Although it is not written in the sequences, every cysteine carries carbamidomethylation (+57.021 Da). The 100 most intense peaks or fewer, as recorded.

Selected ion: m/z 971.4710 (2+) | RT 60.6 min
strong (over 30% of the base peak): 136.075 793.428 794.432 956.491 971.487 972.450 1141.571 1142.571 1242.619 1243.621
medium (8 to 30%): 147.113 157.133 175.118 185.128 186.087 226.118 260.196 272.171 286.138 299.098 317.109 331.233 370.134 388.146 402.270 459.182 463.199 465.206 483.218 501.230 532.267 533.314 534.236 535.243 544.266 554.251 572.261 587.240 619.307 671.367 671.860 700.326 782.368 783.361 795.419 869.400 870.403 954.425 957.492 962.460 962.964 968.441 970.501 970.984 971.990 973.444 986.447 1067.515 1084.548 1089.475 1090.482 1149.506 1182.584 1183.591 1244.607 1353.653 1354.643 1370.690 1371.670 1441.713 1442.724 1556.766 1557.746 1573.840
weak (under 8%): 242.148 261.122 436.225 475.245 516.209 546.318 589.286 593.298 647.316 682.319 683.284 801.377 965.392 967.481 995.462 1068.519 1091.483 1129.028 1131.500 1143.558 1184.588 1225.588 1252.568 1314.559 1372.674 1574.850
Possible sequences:
- LAGGSDAQTGQYPYMAAIK [0.99]
Precursor error: -1.4 ppm
Backbone bonds with an ion: 14 of 18
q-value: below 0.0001
Protein: Peptidase S1 domain-containing protein (100114610, A0A7M7IQW6)
Protein's organism: Nasonia vitripennis
Measured neutral mass: 1940.927 Da
Order not shown by the fragments: L1-A2, G4-D6, P13-Y14
Explained peaks:
m/z 136.075: immonium Y
m/z 147.113: y1
m/z 157.133: a2
m/z 185.128: b2
m/z 186.087: internal GQ
m/z 242.148: b3
m/z 260.196: y2
m/z 261.122: internal YP
m/z 317.109: internal GGSD
m/z 331.233: y3
m/z 402.270: y4
m/z 463.199: internal PYMA
m/z 483.218: b6-H2O
m/z 501.230: b6
m/z 533.314: y5
m/z 534.236: internal PYMAA
m/z 535.243: internal PYMAA isotope
m/z 554.251: b7-H2O
m/z 572.261: b7
m/z 682.319: b8-H2O
m/z 700.326: b8
m/z 783.361: b9-H2O
m/z 793.428: y7
m/z 794.432: y7 isotope
m/z 801.377: b9
m/z 956.491: y8
m/z 957.492: y8 isotope
m/z 962.460: prec-H2O++
m/z 962.964: prec-H2O++ isotope
m/z 968.441: b11-H2O
m/z 986.447: b11
m/z 1067.515: y9-NH3
m/z 1068.519: y9-NH3 isotope
m/z 1084.548: y9
m/z 1131.500: b12-H2O
m/z 1141.571: y10
m/z 1142.571: y10 isotope
m/z 1149.506: b12
m/z 1225.588: y11-NH3
m/z 1242.619: y11
m/z 1243.621: y11 isotope
m/z 1353.653: y12-NH3
m/z 1441.713: y13
m/z 1442.724: y13 isotope

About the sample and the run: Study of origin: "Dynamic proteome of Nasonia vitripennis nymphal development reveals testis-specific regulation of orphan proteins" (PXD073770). Sample: Nasonia vitripennis. Digest: trypsin. The experiment used Q Exactive HF as its mass spectrometer.